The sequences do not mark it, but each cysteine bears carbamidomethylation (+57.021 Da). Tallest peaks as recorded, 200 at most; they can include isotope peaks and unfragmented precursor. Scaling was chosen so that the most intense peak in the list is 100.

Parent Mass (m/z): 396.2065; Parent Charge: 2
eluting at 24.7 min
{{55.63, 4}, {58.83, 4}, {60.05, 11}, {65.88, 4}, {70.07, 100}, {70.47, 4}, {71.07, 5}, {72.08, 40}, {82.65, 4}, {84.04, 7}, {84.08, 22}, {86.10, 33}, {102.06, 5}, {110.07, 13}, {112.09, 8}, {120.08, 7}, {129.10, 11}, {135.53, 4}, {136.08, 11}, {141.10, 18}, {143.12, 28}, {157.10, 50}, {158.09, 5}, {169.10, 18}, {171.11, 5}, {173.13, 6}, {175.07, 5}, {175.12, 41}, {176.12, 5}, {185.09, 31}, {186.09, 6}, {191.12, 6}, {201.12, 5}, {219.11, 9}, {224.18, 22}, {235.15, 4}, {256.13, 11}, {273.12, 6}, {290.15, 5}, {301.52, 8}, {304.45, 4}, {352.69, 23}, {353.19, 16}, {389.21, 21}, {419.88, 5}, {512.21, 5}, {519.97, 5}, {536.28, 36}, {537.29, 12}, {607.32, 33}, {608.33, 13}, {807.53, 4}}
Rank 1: SPAFVDR (confidence 99%)
Molecular formula: C35H54N10O11; Intensity explained: 70%; Cleavages seen: 6 of 6; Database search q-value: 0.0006; Observed mass: 790.398 Da; Order not fixed by the main ion series: none
Explained peaks: a1 = 60.05, imm. P = 70.07, imm. P isotope = 71.07, imm. V = 72.08, imm. R-NH3 = 112.09, imm. F = 120.08, internal PA-CO = 141.10, a2 = 157.10, y1-NH3 = 158.09, internal PA = 169.10, y1 = 175.12, y1 isotope = 176.12, b2 = 185.09, b2 isotope = 186.09, internal AF-CO = 191.12, internal AF = 219.11, b3 = 256.13, y2-NH3 = 273.12, y2 = 290.15, y6++ = 352.69, y6++ isotope = 353.19, y3 = 389.21, y4 = 536.28, y4 isotope = 537.29, y5 = 607.32, y5 isotope = 608.33

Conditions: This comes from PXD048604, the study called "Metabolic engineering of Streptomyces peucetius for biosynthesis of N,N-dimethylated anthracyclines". Sample from Streptomyces peucetius subsp. caesius. Protease: trypsin. The spectra come from Q Exactive HF, and fragmentation was by HCD.